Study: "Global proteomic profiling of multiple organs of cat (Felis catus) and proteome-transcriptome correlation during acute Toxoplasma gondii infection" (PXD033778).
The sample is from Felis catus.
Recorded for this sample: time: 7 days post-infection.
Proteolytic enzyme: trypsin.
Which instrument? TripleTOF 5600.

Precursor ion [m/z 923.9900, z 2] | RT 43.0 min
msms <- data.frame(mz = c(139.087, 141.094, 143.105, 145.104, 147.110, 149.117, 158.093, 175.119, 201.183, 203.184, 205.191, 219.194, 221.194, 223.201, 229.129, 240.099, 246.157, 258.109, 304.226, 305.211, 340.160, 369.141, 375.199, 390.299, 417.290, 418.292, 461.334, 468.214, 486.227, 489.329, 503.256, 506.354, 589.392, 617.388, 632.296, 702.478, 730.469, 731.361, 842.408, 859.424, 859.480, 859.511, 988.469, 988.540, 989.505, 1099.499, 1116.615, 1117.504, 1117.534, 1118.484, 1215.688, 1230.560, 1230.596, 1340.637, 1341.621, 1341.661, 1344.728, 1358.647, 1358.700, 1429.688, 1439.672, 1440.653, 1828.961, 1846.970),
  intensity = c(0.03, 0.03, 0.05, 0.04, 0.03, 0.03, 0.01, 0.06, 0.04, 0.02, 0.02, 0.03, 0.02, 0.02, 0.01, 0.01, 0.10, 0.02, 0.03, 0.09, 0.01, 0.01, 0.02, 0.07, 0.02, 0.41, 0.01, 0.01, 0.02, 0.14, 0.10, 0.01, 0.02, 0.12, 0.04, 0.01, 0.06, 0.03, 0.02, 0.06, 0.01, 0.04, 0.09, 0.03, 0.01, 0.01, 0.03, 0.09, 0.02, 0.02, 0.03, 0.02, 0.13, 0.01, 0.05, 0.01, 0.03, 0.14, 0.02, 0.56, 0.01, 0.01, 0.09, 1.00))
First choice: [iTRAQ8plex]-IAQLEEQVEQEAR [secure, 99%]
Modified residues: an iTRAQ 8-plex tag on the N-terminus
Matched intensity: 84%
Cleavages seen: 12 of 12
Protein match: Myosin heavy chain 11 (MYH11, A0ABI7XLU1)
Organism: Felis catus
Order taken from the database: none
Assignments:
158.09 y1-NH3
175.12 y1
229.13 y2-NH3
240.10 internal EQ-H2O
246.16 y2
258.11 internal EQ
305.21 tag ion
375.20 y3
390.30 a1
418.29 b1
461.33 a2
486.23 y4-NH3
489.33 b2
503.26 y4
589.39 a3
617.39 b3
632.30 y5
702.48 a4
730.47 b4
731.36 y6
842.41 y7-NH3
859.42 y7
859.51 b5
988.47 y8
1099.50 y9-H2O
1116.62 b7
1117.50 y9
1215.69 b8
1230.60 y10
1340.64 y11-H2O
1341.62 y11-NH3
1344.73 b9
1358.65 y11
1429.69 y12
1846.97 precursor